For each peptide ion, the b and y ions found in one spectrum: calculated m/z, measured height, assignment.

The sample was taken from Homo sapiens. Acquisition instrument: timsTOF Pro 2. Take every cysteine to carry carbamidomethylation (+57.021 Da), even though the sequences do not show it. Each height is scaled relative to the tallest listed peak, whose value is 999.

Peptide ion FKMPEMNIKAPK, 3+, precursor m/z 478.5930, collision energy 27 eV
peak(1158.601, 241) (y10)
peak(1027.560, 456) (y9)
peak(991.474, 292) (b8)
peak(930.508, 195) (y8)
peak(878.390, 149) (b7)
peak(801.465, 512) (y7)
peak(670.425, 610) (y6)
peak(644.333, 302) (b11^2)
peak(643.852, 415) (y11^2)
peak(633.307, 302) (b5)
peak(579.804, 999) (y10^2)
peak(556.382, 312) (y5)
peak(514.284, 886) (y9^2)
peak(504.264, 241) (b4)
peak(496.241, 256) (b8^2)
peak(465.758, 625) (y8^2)
peak(443.298, 328) (y4)
peak(407.211, 400) (b3)
peak(315.203, 471) (y3)
peak(276.171, 312) (b2)
peak(244.166, 369) (y2)

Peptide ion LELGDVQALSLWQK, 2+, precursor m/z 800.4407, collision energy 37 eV
peak(1357.747, 266) (y12)
peak(1244.663, 163) (y11)
peak(1187.642, 392) (y10)
peak(1026.547, 259) (b10)
peak(973.547, 163) (y8)
peak(939.515, 318) (b9)
peak(845.488, 999) (y7)
peak(826.430, 222) (b8)
peak(774.451, 555) (y6)
peak(755.393, 584) (b7)
peak(661.367, 148) (y5)
peak(627.335, 333) (b6)
peak(574.335, 303) (y4)
peak(528.266, 392) (b5)
peak(461.251, 703) (y3)
peak(356.218, 229) (b3)
peak(243.134, 659) (b2)

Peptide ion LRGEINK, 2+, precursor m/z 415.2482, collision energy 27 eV
peak(716.405, 45) (y6)
peak(683.383, 785) (b6)
peak(569.341, 999) (b5)
peak(560.304, 85) (y5)
peak(503.282, 136) (y4)
peak(456.257, 884) (b4)
peak(374.240, 117) (y3)
peak(327.214, 258) (b3)
peak(261.156, 65) (y2)

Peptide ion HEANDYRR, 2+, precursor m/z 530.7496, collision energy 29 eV
peak(923.433, 386) (y7)
peak(886.380, 866) (b7)
peak(794.390, 586) (y6)
peak(609.310, 160) (y4)
peak(567.216, 999) (b5)
peak(494.283, 586) (y3)
peak(267.109, 826) (b2)

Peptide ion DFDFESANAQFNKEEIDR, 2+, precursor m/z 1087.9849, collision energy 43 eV
peak(1363.660, 602) (y11)
peak(1249.617, 380) (y10)
peak(1125.448, 650) (b10)
peak(1050.521, 999) (y8)
peak(926.353, 428) (b8)
peak(903.453, 650) (y7)
peak(789.410, 174) (y6)
peak(532.273, 634) (y4)
peak(403.230, 809) (y3)

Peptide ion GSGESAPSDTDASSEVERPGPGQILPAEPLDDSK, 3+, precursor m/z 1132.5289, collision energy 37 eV
peak(1454.196, 678) (y28^2)
peak(1382.716, 425) (y13)
peak(1378.524, 655) (b15)
peak(1361.626, 689) (b28^2)
peak(1197.636, 115) (y11)
peak(1156.517, 678) (b24^2)
peak(1075.417, 253) (b12)
peak(1009.531, 276) (y19^2)
peak(803.378, 999) (y7)
peak(674.336, 884) (y6)
peak(489.194, 482) (b6)

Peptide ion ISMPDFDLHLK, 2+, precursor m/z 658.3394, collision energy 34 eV
peak(1202.587, 136) (y10)
peak(1169.566, 73) (b10)
peak(1115.555, 121) (y9)
peak(1056.482, 19) (b9)
peak(984.515, 999) (y8)
peak(887.462, 338) (y7)
peak(772.435, 152) (y6)
peak(691.312, 107) (b6)
peak(625.367, 135) (y5)
peak(544.244, 42) (b5)
peak(510.340, 57) (y4)
peak(397.256, 110) (y3)
peak(332.164, 85) (b3)
peak(260.197, 127) (y2)
peak(201.123, 121) (b2)

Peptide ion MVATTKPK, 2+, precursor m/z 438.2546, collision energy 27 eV
peak(744.461, 480) (y7)
peak(729.396, 125) (b7)
peak(645.393, 999) (y6)
peak(632.344, 83) (b6)
peak(574.356, 295) (y5)
peak(473.308, 264) (y4)
peak(372.261, 19) (y3)
peak(302.153, 69) (b3)
peak(231.116, 115) (b2)

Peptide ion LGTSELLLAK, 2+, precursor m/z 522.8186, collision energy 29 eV
peak(931.546, 560) (y9)
peak(874.524, 540) (y8)
peak(827.487, 174) (b8)
peak(773.477, 999) (y7)
peak(714.403, 280) (b7)
peak(686.445, 333) (y6)
peak(601.319, 367) (b6)
peak(557.402, 492) (y5)
peak(488.235, 150) (b5)
peak(444.318, 217) (y4)
peak(359.193, 208) (b4)
peak(331.234, 275) (y3)
peak(272.160, 405) (b3)

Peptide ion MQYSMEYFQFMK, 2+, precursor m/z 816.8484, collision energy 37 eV
peak(1486.584, 66) (b11)
peak(1373.590, 357) (y10)
peak(1355.543, 146) (b10)
peak(1210.527, 820) (y9)
peak(1208.475, 205) (b9)
peak(1123.495, 483) (y8)
peak(1080.417, 79) (b8)
peak(992.455, 165) (y7)
peak(933.348, 304) (b7)
peak(863.412, 284) (y6)
peak(770.285, 185) (b6)
peak(700.349, 430) (y5)
peak(641.242, 165) (b5)
peak(553.280, 509) (y4)
peak(510.202, 450) (b4)
peak(425.222, 377) (y3)
peak(423.170, 549) (b3)
peak(278.153, 337) (y2)
peak(260.106, 999) (b2)

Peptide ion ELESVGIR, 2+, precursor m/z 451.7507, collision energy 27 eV
peak(773.452, 176) (y7)
peak(660.367, 917) (y6)
peak(531.325, 999) (y5)
peak(444.293, 457) (y4)
peak(372.177, 379) (b3)
peak(345.224, 745) (y3)
peak(243.134, 172) (b2)

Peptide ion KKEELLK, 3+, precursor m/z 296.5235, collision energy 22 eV
peak(759.461, 116) (y6)
peak(631.366, 267) (y5)
peak(628.366, 523) (b5)
peak(515.282, 720) (b4)
peak(502.324, 790) (y4)
peak(386.240, 767) (b3)
peak(380.234, 871) (y6^2)
peak(373.281, 999) (y3)
peak(371.229, 813) (b6^2)
peak(260.197, 627) (y2)
peak(258.145, 720) (b4^2)

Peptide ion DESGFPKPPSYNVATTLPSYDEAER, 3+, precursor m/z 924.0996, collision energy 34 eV
peak(1281.596, 598) (y11)
peak(1180.548, 247) (y10)
peak(1118.050, 422) (y20^2)
peak(1076.515, 237) (b20^2)
peak(966.416, 999) (y8)
peak(902.941, 721) (b17^2)
peak(869.364, 103) (y7)
peak(846.399, 536) (b16^2)
peak(795.875, 103) (b15^2)
peak(660.299, 721) (b12^2)
peak(536.199, 628) (b5)
peak(483.712, 700) (y8^2)